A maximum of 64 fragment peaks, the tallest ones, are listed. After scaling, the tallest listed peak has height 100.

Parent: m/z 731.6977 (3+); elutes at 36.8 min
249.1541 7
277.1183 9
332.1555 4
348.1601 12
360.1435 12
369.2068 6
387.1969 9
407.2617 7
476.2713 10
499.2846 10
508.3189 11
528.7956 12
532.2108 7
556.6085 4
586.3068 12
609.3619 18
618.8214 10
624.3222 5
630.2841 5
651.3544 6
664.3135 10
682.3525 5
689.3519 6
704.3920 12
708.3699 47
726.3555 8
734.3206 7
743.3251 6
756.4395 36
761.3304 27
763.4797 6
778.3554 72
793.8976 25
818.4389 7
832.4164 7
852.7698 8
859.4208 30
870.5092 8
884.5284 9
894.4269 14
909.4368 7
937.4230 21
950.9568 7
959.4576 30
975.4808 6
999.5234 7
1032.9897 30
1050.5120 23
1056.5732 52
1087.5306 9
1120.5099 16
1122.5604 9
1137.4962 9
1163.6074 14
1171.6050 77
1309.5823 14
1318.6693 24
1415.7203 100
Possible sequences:
* KFEAMGNPFDGDKFTTLFK (prob. 0.99)
PTMs: none
Elemental formula: C102H149N23O29S
Error: +4.6 ppm
Share of listed intensity explained: 68%
Order taken from the database: E3-A4, G11-D12, L17-K19
Ion assignments: 277.1183 internal FE; 387.1969 b3-H2O; 407.2617 y3; 508.3189 y4; 528.7956 y9++; 586.3068 y10++; 609.3619 y5; 664.3135 b6; 708.3699 y12++; 756.4395 y6; 761.3304 b7-NH3; 778.3554 b7; 793.8976 y14++; 859.4208 y15++; 884.5284 y7; 950.9568 y17-NH3++; 959.4576 y17++; 1032.9897 y18++; 1056.5732 y9; 1137.4962 b10; 1171.6050 y10; 1318.6693 y11; 1415.7203 y12

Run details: Sample source (organism): Arabidopsis thaliana. Sample details: material: rosette leaf, StrepTactin affinity eluate. Digestion protease: trypsin. The data come from Q Exactive.